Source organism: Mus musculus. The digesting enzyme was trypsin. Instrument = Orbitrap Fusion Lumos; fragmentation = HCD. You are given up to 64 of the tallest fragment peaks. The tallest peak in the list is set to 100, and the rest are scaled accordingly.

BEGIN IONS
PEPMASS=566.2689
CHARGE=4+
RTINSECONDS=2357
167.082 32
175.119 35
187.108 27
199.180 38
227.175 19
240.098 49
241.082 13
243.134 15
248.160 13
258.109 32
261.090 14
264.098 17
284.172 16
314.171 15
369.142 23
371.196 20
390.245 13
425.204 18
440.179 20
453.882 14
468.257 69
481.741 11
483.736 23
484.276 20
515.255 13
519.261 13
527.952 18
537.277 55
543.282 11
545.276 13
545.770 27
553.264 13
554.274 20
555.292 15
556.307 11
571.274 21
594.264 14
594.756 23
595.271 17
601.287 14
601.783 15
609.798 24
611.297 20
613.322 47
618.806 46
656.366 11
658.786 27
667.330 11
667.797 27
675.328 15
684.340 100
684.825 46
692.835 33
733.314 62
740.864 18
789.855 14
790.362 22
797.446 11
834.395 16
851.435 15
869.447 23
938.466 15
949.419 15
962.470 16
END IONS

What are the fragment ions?
y(2) = 284.17, y(4) = 468.26, y(7) = 834.40, y(8) = 949.42, y(11)++ = 667.80, y(12)++ = 733.31, y(13)++ = 789.86, b(2) = 227.18, b(4) = 484.28, b(5) = 613.32, b(7) = 797.45, y(5)-H3PO4 = 537.28, y(8)-H3PO4 = 851.44, y(10)-H3PO4++ = 554.27, y(10)-H2O++ = 594.26, y(10)-NH3++ = 594.76, y(11)-H3PO4++ = 618.81, y(11)-H2O++ = 658.79, y(13)-H3PO4++ = 740.86, b(6)-NH3 = 667.33, a(2) = 199.18, int EAL = 314.17, int LEQ = 371.20, y(13)++ iso1 = 790.36

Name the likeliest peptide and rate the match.
LLEQEALMEQQDAKS[+79.9663]PSHK (confidence 98%)